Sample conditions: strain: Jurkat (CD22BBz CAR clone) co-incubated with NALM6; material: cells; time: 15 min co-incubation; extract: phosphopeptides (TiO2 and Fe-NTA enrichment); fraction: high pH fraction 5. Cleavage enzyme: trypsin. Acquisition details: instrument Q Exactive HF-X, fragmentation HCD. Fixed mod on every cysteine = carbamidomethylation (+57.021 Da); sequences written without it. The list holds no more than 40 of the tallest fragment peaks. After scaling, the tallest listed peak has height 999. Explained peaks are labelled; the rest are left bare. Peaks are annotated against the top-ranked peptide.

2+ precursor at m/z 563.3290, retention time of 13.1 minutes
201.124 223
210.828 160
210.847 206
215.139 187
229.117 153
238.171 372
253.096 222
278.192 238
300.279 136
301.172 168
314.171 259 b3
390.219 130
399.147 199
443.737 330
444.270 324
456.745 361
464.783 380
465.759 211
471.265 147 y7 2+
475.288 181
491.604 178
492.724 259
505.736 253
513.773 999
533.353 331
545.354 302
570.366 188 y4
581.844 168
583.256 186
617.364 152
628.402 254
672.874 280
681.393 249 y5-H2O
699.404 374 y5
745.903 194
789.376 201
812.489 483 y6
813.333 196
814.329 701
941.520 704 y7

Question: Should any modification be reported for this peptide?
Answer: Yes, list a heavy SILAC label on R8 and a SILAC label on K9.

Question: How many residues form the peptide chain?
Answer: It contains 9 residues.

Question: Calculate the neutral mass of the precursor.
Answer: Neutral mass: 1124.643 Da; formula: (m/z − 1.00728) × 2.

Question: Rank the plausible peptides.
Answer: {"ALELEQER(+6)K(+4)": 0.99}

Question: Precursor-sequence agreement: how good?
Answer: The m/z calculates to 563.3290, so the error is 0.0 ppm.

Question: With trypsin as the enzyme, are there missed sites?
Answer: No site was missed.

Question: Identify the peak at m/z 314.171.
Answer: The peak at m/z 314.171 belongs to b3, i.e. the first 3 residues (ALE), charge 1+.